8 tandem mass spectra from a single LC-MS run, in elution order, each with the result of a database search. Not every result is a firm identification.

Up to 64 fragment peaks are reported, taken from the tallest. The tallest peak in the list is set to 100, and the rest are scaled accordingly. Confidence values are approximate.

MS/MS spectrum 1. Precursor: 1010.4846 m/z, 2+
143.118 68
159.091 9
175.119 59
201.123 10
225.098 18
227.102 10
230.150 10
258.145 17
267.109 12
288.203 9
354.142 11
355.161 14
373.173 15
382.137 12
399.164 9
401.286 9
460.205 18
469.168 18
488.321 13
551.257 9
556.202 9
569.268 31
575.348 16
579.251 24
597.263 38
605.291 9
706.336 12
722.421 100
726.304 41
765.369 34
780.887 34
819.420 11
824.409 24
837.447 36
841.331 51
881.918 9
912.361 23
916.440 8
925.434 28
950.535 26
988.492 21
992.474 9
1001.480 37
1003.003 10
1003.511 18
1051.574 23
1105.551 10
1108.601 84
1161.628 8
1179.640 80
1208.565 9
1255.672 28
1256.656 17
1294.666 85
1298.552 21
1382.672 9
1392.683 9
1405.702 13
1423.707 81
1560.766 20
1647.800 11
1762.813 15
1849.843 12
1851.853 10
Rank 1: (cam)-ISDSHEDAGTLDFSSLLR, fairly high
Share of listed intensity explained: 83%
What each peak is:
143.118 68 a1
159.091 9 n/a
175.119 59 y1
201.123 10 int(SL)
225.098 18 int(SH)
227.102 10 n/a
230.150 10 a2
258.145 17 b2
267.109 12 int(HE)
288.203 9 y2
354.142 11 int(SHE)
355.161 14 b3-18
373.173 15 b3
382.137 12 int(HED)
399.164 9 n/a
401.286 9 y3
460.205 18 b4
469.168 18 int(DSHE)
488.321 13 y4
551.257 9 n/a
556.202 9 n/a
569.268 31 a5
575.348 16 y5
579.251 24 b5-18
597.263 38 b5
605.291 9 n/a
706.336 12 n/a
722.421 100 y6
726.304 41 b6
765.369 34 n/a
780.887 34 y14(2+)
819.420 11 n/a
824.409 24 y15(2+)
837.447 36 y7
841.331 51 b7
881.918 9 y16(2+)
912.361 23 b8
916.440 8 n/a
925.434 28 y17(2+)
950.535 26 y8
988.492 21 n/a
992.474 9 n/a
1001.480 37 parent-18(2+)
1003.003 10 n/a
1003.511 18 n/a
1051.574 23 y9
1105.551 10 n/a
1108.601 84 y10
1161.628 8 y11-18
1179.640 80 y11
1208.565 9 n/a
1255.672 28 n/a
1256.656 17 n/a
1294.666 85 y12
1298.552 21 b12
1382.672 9 n/a
1392.683 9 n/a
1405.702 13 y13-18
1423.707 81 y13
1560.766 20 y14
1647.800 11 y15
1762.813 15 y16
1849.843 12 y17
1851.853 10 n/a

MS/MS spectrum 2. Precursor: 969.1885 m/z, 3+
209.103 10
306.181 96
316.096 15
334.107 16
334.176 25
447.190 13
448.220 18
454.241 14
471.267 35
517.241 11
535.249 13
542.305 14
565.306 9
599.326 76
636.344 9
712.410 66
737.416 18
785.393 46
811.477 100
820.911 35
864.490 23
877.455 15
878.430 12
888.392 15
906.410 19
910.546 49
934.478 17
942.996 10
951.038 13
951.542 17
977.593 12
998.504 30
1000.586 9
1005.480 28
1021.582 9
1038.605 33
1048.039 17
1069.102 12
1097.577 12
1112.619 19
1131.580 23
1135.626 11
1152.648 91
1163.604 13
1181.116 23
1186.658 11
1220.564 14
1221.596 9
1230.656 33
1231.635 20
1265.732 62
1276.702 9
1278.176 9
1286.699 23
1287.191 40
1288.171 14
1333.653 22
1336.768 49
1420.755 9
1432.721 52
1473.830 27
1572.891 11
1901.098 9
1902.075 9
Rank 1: (cam)-YLNSFSHVGTGIVHAINQVVLGAPAGAR, low
What each peak is:
209.103 10 int(HA)
306.181 96 a2
316.096 15 n/a
334.107 16 n/a
334.176 25 b2
447.190 13 n/a
448.220 18 b3
454.241 14 y5-17
471.267 35 y5
517.241 11 b4-18
535.249 13 b4
542.305 14 y6
565.306 9 n/a
599.326 76 y7
636.344 9 n/a
712.410 66 y8
737.416 18 y15(2+)
785.393 46 b14(2+)
811.477 100 y9
820.911 35 b15(2+)
864.490 23 n/a
877.455 15 b16(2+)
878.430 12 n/a
888.392 15 b7-18
906.410 19 b7
910.546 49 y10
934.478 17 b17(2+)
942.996 10 n/a
951.038 13 y20(2+)
951.542 17 y20(2+) 13C
977.593 12 n/a
998.504 30 b18(2+)
1000.586 9 n/a
1005.480 28 b8
1021.582 9 y11-17
1038.605 33 y11
1048.039 17 b19(2+)
1069.102 12 y22(2+)
1097.577 12 b20(2+)
1112.619 19 y23(2+)
1131.580 23 n/a
1135.626 11 y12-17
1152.648 91 y12
1163.604 13 n/a
1181.116 23 n/a
1186.658 11 n/a
1220.564 14 b11
1221.596 9 n/a
1230.656 33 n/a
1231.635 20 n/a
1265.732 62 y13
1276.702 9 n/a
1278.176 9 y26-17(2+)
1286.699 23 y26(2+)
1287.191 40 y26(2+) 13C
1288.171 14 n/a
1333.653 22 b12
1336.768 49 y14
1420.755 9 n/a
1432.721 52 b13
1473.830 27 y15
1572.891 11 y16
1901.098 9 n/a
1902.075 9 n/a

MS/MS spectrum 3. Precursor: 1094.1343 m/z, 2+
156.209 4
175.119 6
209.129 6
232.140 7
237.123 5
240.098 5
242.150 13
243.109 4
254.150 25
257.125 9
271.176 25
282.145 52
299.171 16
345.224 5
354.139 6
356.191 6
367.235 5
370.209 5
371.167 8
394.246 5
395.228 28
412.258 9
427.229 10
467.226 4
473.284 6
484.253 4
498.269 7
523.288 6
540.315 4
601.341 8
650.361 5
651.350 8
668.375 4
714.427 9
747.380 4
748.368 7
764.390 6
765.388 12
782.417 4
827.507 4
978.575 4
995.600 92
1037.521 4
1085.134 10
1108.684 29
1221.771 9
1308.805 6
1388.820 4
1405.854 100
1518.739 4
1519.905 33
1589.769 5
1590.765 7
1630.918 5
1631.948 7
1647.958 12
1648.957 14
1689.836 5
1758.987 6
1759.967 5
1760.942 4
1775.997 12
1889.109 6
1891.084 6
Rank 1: none found

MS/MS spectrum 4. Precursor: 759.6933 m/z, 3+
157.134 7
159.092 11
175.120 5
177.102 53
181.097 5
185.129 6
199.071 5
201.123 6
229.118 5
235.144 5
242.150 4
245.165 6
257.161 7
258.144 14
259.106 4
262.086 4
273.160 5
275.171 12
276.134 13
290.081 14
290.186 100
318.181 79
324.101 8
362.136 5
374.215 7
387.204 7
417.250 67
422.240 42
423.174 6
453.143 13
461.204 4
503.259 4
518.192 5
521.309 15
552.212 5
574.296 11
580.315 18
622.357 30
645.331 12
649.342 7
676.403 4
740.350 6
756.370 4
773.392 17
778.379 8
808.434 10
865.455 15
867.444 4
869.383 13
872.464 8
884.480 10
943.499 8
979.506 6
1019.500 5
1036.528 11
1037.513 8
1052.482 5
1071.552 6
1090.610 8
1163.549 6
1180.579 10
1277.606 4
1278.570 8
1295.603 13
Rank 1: (cam)-FLVYC(cam)EIDGSGNGWTVFQK, medium
What each peak is:
157.134 7 n/a
159.092 11 immonium W
175.120 5 n/a
177.102 53 a1
181.097 5 n/a
185.129 6 n/a
199.071 5 n/a
201.123 6 int(TV)
229.118 5 int(ID)
235.144 5 n/a
242.150 4 n/a
245.165 6 n/a
257.161 7 y2-18
258.144 14 y2-17
259.106 4 int(SGN)
262.086 4 int(C(cam)E-28)
273.160 5 n/a
275.171 12 y2
276.134 13 int(FQ)
290.081 14 int(C(cam)E)
290.186 100 a2
318.181 79 b2
324.101 8 int(YC(cam))
362.136 5 n/a
374.215 7 n/a
387.204 7 int(WTV)
417.250 67 b3
422.240 42 y3
423.174 6 int(VYC(cam))
453.143 13 int(YC(cam)E)
461.204 4 n/a
503.259 4 n/a
518.192 5 int(C(cam)EID)
521.309 15 y4
552.212 5 int(VYC(cam)E)
574.296 11 n/a
580.315 18 b4
622.357 30 y5
645.331 12 n/a
649.342 7 n/a
676.403 4 n/a
740.350 6 b5
756.370 4 n/a
773.392 17 n/a
778.379 8 n/a
808.434 10 y6
865.455 15 y7
867.444 4 n/a
869.383 13 b6
872.464 8 n/a
884.480 10 n/a
943.499 8 n/a
979.506 6 y8
1019.500 5 y9-17
1036.528 11 y9
1037.513 8 n/a
1052.482 5 n/a
1071.552 6 n/a
1090.610 8 n/a
1163.549 6 y11-17
1180.579 10 y11
1277.606 4 y12-18
1278.570 8 y12-17
1295.603 13 y12

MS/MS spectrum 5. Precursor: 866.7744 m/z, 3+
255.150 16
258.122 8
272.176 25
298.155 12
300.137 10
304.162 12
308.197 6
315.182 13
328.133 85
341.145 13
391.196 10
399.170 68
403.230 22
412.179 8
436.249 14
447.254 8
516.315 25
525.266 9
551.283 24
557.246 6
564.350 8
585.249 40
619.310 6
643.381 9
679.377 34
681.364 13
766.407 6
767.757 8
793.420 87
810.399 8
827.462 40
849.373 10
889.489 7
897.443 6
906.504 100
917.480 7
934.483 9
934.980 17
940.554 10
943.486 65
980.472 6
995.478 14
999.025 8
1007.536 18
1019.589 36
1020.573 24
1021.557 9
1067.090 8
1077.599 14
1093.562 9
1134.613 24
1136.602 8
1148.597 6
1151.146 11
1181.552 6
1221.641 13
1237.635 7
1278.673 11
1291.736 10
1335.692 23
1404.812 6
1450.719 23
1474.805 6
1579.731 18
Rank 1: C(pyrocam)ALAWKPPLQDGGSDIINYIVER, medium
What each peak is:
255.150 16 n/a
258.122 8 int(AW)
272.176 25 n/a
298.155 12 n/a
300.137 10 a3
304.162 12 y2
308.197 6 int(PPL)
315.182 13 int(WK)
328.133 85 b3
341.145 13 n/a
391.196 10 int(INY)
399.170 68 b4
403.230 22 y3
412.179 8 n/a
436.249 14 n/a
447.254 8 n/a
516.315 25 y4
525.266 9 n/a
551.283 24 int(PPLQD)
557.246 6 n/a
564.350 8 n/a
585.249 40 b5
619.310 6 n/a
643.381 9 n/a
679.377 34 y5
681.364 13 n/a
766.407 6 n/a
767.757 8 n/a
793.420 87 y6
810.399 8 b7
827.462 40 n/a
849.373 10 n/a
889.489 7 n/a
897.443 6 n/a
906.504 100 y7
917.480 7 n/a
934.483 9 y17-18(2+)
934.980 17 y17-17(2+)
940.554 10 n/a
943.486 65 y17(2+)
980.472 6 n/a
995.478 14 n/a
999.025 8 y18-17(2+)
1007.536 18 y18(2+)
1019.589 36 y8
1020.573 24 n/a
1021.557 9 n/a
1067.090 8 n/a
1077.599 14 n/a
1093.562 9 n/a
1134.613 24 y9
1136.602 8 n/a
1148.597 6 b10
1151.146 11 n/a
1181.552 6 n/a
1221.641 13 y10
1237.635 7 n/a
1278.673 11 y11
1291.736 10 n/a
1335.692 23 y12
1404.812 6 n/a
1450.719 23 y13
1474.805 6 n/a
1579.731 18 b15

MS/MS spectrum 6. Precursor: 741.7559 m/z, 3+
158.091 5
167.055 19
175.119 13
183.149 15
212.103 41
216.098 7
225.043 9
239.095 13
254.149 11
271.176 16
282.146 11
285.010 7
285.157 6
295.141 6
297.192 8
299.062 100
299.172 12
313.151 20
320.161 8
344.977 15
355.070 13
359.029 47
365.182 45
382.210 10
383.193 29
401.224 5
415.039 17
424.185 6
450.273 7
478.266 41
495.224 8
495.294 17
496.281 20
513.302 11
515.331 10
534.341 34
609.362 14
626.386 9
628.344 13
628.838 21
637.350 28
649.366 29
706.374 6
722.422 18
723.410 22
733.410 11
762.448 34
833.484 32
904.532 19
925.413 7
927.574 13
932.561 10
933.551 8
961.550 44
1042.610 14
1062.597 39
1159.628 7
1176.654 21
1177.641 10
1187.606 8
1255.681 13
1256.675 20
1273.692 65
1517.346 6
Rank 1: (cam)-QLTLLGGPIPNTGAALDFVLR, very low
What each peak is:
158.091 5 a1
167.055 19 n/a
175.119 13 y1
183.149 15 n/a
212.103 41 int(PN)
216.098 7 int(NT)
225.043 9 n/a
239.095 13 n/a
254.149 11 n/a
271.176 16 a2
282.146 11 b2-17
285.010 7 n/a
285.157 6 n/a
295.141 6 int(PNT-18)
297.192 8 n/a
299.062 100 n/a
299.172 12 b2
313.151 20 int(PNT)
320.161 8 n/a
344.977 15 n/a
355.070 13 n/a
359.029 47 n/a
365.182 45 n/a
382.210 10 b3-18
383.193 29 b3-17
401.224 5 n/a
415.039 17 n/a
424.185 6 n/a
450.273 7 n/a
478.266 41 n/a
495.224 8 n/a
495.294 17 b4-18
496.281 20 b4-17
513.302 11 b4
515.331 10 n/a
534.341 34 y4
609.362 14 b5-17
626.386 9 b5
628.344 13 y12-18(2+)
628.838 21 y12-17(2+)
637.350 28 y12(2+)
649.366 29 y5
706.374 6 n/a
722.422 18 b7-18
723.410 22 b7-17
733.410 11 y14-18(2+)
762.448 34 y6
833.484 32 y7
904.532 19 y8
925.413 7 n/a
927.574 13 n/a
932.561 10 b9-18
933.551 8 b9-17
961.550 44 y9
1042.610 14 n/a
1062.597 39 y10
1159.628 7 y11-17
1176.654 21 y11
1177.641 10 n/a
1187.606 8 n/a
1255.681 13 y12-18
1256.675 20 y12-17
1273.692 65 y12
1517.346 6 n/a

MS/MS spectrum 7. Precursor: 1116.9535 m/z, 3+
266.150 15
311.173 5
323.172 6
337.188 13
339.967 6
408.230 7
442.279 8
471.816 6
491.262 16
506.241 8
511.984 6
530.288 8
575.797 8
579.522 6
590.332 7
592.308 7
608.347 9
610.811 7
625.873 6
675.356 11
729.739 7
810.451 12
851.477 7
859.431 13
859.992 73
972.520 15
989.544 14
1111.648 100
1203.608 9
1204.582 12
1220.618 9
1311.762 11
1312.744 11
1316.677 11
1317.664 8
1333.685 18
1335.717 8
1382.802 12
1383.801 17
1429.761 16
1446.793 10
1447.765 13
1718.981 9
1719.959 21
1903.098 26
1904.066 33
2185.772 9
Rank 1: unassigned

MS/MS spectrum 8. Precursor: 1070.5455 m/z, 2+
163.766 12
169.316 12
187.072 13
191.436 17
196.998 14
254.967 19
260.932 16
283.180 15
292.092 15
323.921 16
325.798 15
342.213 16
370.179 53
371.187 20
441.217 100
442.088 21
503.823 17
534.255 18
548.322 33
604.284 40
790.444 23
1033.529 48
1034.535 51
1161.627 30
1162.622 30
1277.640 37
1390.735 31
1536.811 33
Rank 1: C(pyrocam)LLAYFLDKGADELPYLR, low
What each peak is:
163.766 12 n/a
169.316 12 n/a
187.072 13 int(AD)
191.436 17 n/a
196.998 14 n/a
254.967 19 n/a
260.932 16 n/a
283.180 15 n/a
292.092 15 n/a
323.921 16 n/a
325.798 15 n/a
342.213 16 n/a
370.179 53 b3
371.187 20 n/a
441.217 100 b4
442.088 21 n/a
503.823 17 n/a
534.255 18 n/a
548.322 33 y4
604.284 40 b5
790.444 23 y6
1033.529 48 y9
1034.535 51 y9 13C
1161.627 30 y10
1162.622 30 y10 13C
1277.640 37 n/a
1390.735 31 n/a
1536.811 33 y13

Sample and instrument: The sample was taken from Sus scrofa domesticus. Digestion of the proteins employed trypsin. The mass spectrometer used was Q Exactive HF, with HCD as the fragmentation method.